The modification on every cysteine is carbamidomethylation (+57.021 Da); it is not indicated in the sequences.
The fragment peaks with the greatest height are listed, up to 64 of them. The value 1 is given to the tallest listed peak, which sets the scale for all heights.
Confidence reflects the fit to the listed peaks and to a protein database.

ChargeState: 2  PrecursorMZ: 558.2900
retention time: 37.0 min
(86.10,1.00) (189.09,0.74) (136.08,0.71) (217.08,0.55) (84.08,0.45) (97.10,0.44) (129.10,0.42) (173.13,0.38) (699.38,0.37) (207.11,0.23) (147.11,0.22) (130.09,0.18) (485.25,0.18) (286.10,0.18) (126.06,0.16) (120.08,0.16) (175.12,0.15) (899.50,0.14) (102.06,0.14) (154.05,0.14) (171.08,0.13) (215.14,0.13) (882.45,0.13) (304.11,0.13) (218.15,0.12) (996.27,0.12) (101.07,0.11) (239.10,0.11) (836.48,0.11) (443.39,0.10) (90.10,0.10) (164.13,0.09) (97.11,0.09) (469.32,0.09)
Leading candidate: SESITITNDK[Label:13C(6)15N(2)] (65%)
Precursor neutral mass: 1114.565 Da
What each peak is: 86.10 = Imm-L/I, 102.06 = Imm-E, 189.09 = a(2), 217.08 = b(2), 286.10 = b(3)-H2O, 304.11 = b(3), 485.25 = y(4), 699.38 = y(6), 899.50 = y(8)

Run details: Proteolysis: trypsin. Instrument: Q Exactive Plus; fragmentation: HCD.